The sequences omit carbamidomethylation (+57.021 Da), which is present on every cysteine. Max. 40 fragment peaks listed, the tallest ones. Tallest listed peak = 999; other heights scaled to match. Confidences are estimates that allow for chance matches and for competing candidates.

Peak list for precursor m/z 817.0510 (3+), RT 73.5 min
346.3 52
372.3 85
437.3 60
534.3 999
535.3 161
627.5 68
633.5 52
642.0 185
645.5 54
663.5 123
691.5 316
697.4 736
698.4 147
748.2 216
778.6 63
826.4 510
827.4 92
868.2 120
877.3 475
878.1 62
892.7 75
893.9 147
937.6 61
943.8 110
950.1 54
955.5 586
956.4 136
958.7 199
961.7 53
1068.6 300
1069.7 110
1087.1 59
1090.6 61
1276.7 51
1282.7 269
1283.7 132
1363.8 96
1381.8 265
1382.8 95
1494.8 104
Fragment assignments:
y3 +MMR	437.3
y4 +P	534.3
y5 +Y	697.4
y6 +E	826.4
y7 +E	955.5
y8 +L	1068.6
y14++	893.9
y15++ +V	943.8
y18++ +SLS	1087.1
b6	663.5
b7 +D	778.6
b8 +N	892.7
b11 +FNE	1282.7
b11++	642.0
b12 +V	1381.8
b12++	691.5
b13 +L	1494.8
b13++	748.2
b15++ +EE	877.3
b16++ +Y	958.7
y7-H2O	937.6
b3-H2O	346.3
b6-H2O	645.5
b15-H2O++	868.2
y4 13C	535.3
y5 13C	698.4
y6 13C	827.4
y7 13C	956.4
y8 13C	1069.7
b11 13C	1283.7
b12 13C	1382.8
Proposed peptide: LYSLSVDNFNEVLEEYPMMR - 0.99
Modified residues: none; Chemical formula: C109H165N25O35S2; Precursor mass error: -1.2 ppm; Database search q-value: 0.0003; Order not fixed by the main ion series: L1-Y2, S3-S5, F9-E11, M18-R20

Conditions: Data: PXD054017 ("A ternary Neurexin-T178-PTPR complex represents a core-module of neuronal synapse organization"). The study covers Mus musculus and Rattus norvegicus. Conditions of this sample: material: brain membrane fraction; treatment: affinity purification with anti-TAFA2; method: Orbitrap Elite, CID top10. Proteolytic enzyme: trypsin. Which fragmentation method? CID. Fragment masses are of low resolution, good to about 0.5 m/z.